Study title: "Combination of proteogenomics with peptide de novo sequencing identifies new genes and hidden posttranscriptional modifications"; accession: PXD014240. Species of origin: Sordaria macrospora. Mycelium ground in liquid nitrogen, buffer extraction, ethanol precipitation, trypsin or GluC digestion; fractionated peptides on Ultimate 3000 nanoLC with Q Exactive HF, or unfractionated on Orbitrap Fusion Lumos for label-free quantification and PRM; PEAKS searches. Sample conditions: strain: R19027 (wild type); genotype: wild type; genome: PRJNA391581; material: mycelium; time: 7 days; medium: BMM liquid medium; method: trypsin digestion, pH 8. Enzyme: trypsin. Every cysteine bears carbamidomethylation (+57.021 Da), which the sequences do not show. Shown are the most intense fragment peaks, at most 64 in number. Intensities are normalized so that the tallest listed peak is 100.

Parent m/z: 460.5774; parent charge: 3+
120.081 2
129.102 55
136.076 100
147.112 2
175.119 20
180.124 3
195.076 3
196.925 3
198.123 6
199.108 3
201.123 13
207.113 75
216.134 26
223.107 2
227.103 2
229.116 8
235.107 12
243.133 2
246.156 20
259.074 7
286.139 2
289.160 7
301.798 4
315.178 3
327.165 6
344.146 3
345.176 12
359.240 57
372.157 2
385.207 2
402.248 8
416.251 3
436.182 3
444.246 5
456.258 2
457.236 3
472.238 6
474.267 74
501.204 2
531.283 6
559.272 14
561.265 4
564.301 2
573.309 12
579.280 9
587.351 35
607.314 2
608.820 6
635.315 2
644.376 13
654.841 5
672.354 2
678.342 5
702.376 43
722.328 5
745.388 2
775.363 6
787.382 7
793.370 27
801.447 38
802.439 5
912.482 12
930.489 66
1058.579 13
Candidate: AYSKEVDLDLAR [0.99]
Modifications: none
Calculated mass: 1378.7092 Da
Precursor error: +0.8 ppm
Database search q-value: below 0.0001
Organism: Sordaria macrospora
Precursor neutral mass: 1378.710 Da
Peaks accounted for:
120.081 2 ?
129.102 55 ?
136.076 100 imm(Y)
147.112 2 ?
175.119 20 y1
180.124 3 y3(2+)
195.076 3 ?
196.925 3 ?
198.123 6 int(SK-H2O)
199.108 3 ?
201.123 13 int(EV-CO)
207.113 75 a2
216.134 26 int(SK)
223.107 2 ?
227.103 2 ?
229.116 8 int(EV)
235.107 12 b2
243.133 2 ?
246.156 20 y2
259.074 7 ?
286.139 2 ?
289.160 7 ?
301.798 4 ?
315.178 3 ?
327.165 6 int(SKE-H2O)
344.146 3 int(EVD)
345.176 12 int(SKE)
359.240 57 y3
372.157 2 ?
385.207 2 ?
402.248 8 ?
416.251 3 ?
436.182 3 ?
444.246 5 int(SKEV)
456.258 2 y4-H2O
457.236 3 y4-NH3
472.238 6 int(KEVD)
474.267 74 y4
501.204 2 ?
531.283 6 ?
559.272 14 b10-NH3(2+)
561.265 4 b5-H2O
564.301 2 y10-H2O(2+)
573.309 12 y10(2+)
579.280 9 b5
587.351 35 y5
607.314 2 ?
608.820 6 ?
635.315 2 ?
644.376 13 ?
654.841 5 y11(2+)
672.354 2 ?
678.342 5 b6
702.376 43 y6
722.328 5 ?
745.388 2 ?
775.363 6 b7-H2O
787.382 7 ?
793.370 27 b7
801.447 38 y7
802.439 5 ?
912.482 12 y8-H2O
930.489 66 y8
1058.579 13 y9